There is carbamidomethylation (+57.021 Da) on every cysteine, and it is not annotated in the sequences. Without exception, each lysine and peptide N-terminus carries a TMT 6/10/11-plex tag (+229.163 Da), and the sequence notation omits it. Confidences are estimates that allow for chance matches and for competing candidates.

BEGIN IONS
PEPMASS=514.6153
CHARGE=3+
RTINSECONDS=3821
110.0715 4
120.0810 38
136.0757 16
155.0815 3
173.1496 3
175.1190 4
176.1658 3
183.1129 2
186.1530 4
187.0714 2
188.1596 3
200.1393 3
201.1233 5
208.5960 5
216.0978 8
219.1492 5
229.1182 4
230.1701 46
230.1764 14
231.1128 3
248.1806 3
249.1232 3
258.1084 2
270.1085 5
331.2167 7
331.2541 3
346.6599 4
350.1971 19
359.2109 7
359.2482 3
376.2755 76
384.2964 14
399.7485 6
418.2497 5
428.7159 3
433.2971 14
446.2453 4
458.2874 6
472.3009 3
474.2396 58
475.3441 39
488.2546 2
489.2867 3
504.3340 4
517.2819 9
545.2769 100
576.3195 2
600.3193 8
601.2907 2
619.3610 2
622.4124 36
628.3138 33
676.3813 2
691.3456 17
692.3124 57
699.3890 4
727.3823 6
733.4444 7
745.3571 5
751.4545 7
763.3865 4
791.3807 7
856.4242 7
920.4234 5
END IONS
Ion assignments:
120.0810 immonium F
187.0714 int. DA
201.1233 int. VE-CO
229.1182 int. VE
230.1701 intact tag
331.2167 a1
359.2109 b1
359.2482 y1-NH3
376.2755 y1
446.2453 a2
474.2396 b2
475.3441 y2
517.2819 a3
545.2769 b3
622.4124 y3
628.3138 b4-CH4SO
692.3124 b4
727.3823 b5-CH4SO
733.4444 y4-H2O
751.4545 y4
763.3865 a5
791.3807 b5
856.4242 b6-CH4SO
920.4234 b6
Proposed peptides:
- EDAM(+15.99)VEFVK (prob. 0.99)
PTMs: oxidation on M4
Formula: C63[13C]8H114N12[15N]2O21S
Calculated monoisotopic mass: 1540.8213 Da
Mass error: +1.8 ppm
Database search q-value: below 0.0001
Protein: Golgi resident protein GCP60 (ACBD3, Q9H3P7)
Taxon: Homo sapiens
Measured neutral mass: 1540.824 Da
Residues whose order the peaks leave open: none

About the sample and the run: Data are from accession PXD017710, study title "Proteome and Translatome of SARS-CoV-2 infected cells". Sample origin: Homo sapiens. Sample conditions: run type: fraction series; material: cells; fraction: 3. The proteins underwent trypsin digestion. Instrument: Q Exactive HF; fragmentation: HCD.